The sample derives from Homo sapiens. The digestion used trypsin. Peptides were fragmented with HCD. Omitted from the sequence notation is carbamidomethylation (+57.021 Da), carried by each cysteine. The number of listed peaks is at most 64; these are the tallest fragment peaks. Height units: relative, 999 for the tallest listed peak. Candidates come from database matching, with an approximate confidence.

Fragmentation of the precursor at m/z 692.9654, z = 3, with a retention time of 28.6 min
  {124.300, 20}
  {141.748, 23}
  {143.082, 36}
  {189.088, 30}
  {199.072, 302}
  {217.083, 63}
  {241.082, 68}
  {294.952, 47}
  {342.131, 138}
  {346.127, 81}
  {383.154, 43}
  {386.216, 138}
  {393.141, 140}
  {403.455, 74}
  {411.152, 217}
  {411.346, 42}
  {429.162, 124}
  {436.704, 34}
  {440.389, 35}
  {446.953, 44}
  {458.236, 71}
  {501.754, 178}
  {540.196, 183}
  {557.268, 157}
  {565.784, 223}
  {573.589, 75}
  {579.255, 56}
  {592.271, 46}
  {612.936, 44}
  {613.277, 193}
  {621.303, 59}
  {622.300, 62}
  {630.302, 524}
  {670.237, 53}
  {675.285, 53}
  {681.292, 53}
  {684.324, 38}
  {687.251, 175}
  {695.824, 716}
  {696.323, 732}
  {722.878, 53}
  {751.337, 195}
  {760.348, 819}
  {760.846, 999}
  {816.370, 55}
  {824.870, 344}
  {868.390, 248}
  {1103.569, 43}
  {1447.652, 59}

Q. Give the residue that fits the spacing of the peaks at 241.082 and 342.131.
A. The gap amounts to 101.049; the matching residue is threonine (T) at residue mass 101.048.

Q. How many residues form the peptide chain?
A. Length: 19 residues.

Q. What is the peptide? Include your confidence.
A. [-17.0265]-QETSEEMEQSGEASGKPNR
Confidence: 99%
Other candidates: none in contention

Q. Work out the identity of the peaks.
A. 386.216 -> y3, 458.236 -> y9++, 501.754 -> y10++, 565.784 -> y11++, 630.302 -> y12++, 695.824 -> y13++, 760.348 -> y14++, 824.870 -> y15++, 868.390 -> y16++, 579.255 -> y16+++, 241.082 -> b2, 342.131 -> b3, 429.162 -> b4, 687.251 -> b6, 557.268 -> y11-NH3++, 621.303 -> y12-H2O++, 751.337 -> y14-H2O++, 411.152 -> b4-H2O, 540.196 -> b5-H2O, 189.088 -> internal-TS, 199.072 -> internal-SE-H2O, 217.083 -> internal-SE, 346.127 -> internal-SEE, 696.323 -> y13++ isotope, 760.846 -> y14++ isotope